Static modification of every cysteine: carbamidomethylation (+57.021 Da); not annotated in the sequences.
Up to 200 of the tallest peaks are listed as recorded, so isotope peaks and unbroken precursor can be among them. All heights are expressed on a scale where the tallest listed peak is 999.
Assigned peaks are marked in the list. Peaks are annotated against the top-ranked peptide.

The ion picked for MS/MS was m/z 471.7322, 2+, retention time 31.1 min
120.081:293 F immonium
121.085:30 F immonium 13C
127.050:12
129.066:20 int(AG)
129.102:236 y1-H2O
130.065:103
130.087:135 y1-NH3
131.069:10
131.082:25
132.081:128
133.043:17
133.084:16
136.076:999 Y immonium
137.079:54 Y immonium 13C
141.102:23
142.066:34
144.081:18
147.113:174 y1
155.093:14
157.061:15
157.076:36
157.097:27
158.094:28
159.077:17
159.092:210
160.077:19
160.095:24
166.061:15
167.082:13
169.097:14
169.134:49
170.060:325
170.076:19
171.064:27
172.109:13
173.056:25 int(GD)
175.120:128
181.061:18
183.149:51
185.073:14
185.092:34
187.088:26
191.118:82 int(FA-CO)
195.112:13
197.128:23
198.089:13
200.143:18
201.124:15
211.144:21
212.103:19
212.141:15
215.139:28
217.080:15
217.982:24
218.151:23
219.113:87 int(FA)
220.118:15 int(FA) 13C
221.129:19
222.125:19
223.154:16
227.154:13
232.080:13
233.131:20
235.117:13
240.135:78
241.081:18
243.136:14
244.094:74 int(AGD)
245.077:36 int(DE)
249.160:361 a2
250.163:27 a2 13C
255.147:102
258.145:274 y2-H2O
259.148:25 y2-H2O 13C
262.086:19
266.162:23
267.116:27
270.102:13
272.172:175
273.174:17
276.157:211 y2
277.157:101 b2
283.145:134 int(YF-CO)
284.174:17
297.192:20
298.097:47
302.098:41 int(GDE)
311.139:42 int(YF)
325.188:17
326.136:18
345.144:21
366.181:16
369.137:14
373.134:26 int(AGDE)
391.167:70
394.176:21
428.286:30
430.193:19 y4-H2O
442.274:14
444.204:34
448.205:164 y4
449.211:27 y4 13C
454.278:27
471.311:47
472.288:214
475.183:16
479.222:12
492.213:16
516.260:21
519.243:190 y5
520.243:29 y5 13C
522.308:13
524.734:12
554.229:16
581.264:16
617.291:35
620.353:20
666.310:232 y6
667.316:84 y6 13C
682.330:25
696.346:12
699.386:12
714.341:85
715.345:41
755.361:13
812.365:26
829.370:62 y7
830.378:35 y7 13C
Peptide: IYFAGDEK [0.99]
Modifications: none
Formula: C44H63N9O14
Mass error: +0.4 ppm
Explained intensity: 56%
Cleavages seen: 6 of 7
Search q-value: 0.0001
Source protein: Negative modulator of initiation of replication (seqA, B4ESN7)
Location: 121-128
Taxon: Proteus mirabilis
Observed mass: 941.450 Da
Order not shown by the fragments: G5-D6

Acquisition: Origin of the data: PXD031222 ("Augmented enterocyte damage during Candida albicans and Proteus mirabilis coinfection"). The study covers Candida albicans and Proteus mirabilis HI4320. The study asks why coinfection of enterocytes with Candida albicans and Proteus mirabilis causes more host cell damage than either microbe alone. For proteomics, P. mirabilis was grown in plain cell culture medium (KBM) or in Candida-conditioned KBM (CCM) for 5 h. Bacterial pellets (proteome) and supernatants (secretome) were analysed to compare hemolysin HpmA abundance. Conditions of this sample: strain: HI4320; medium: KBM cell culture medium; treatment: none (unconditioned medium); time: 5 h. Proteins were proteolysed with trypsin. Spectra from Q Exactive HF.